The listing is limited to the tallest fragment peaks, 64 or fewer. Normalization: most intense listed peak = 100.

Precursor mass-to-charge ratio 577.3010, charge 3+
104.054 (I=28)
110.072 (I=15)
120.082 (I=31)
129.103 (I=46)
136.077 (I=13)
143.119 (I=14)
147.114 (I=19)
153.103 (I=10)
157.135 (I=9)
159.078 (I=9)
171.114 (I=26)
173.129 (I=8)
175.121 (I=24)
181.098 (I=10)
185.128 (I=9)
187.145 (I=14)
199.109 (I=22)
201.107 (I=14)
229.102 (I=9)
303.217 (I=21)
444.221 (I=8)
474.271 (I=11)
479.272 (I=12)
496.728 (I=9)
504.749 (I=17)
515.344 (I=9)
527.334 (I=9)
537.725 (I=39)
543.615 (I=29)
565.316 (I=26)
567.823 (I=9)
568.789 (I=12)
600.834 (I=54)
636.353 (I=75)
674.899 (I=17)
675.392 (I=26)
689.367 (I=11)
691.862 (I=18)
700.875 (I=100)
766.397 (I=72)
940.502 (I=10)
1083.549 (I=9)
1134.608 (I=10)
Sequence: TPMEAAATPVMDRLAR
Confidence: very high, 99%
Other contenders: none in contention
Modified residues: none; Molecular formula: C72H124N22O23S2; Calculated mass: 1728.8651 Da; Backbone bonds with an ion: 9 of 15; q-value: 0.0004; Measured neutral mass: 1728.881 Da; Stretches of unproven order: A7-T8, P9-D12, R13-A15
Fragment ions:
175.121 y1 +R
515.344 y4 +RLA
479.272 y8 2+
565.316 y10 2+ +AT
600.834 y11 2+ +A
636.353 y12 2+ +A
700.875 y13 2+ +E
766.397 y14 2+ +M
543.615 y15 3+ +P
199.109 b2 +TP
940.502 y8-NH3
181.098 b2-H2O
171.114 a2
157.135 int. LA-CO
185.128 int. LA
201.107 int. PM-CO
229.102 int. PM
104.054 imm(M)

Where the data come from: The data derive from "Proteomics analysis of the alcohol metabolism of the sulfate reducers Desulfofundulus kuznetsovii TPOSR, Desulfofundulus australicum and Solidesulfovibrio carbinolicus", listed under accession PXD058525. Protease used: trypsin. Spectra from Orbitrap Exploris 480, fragmentation method HCD.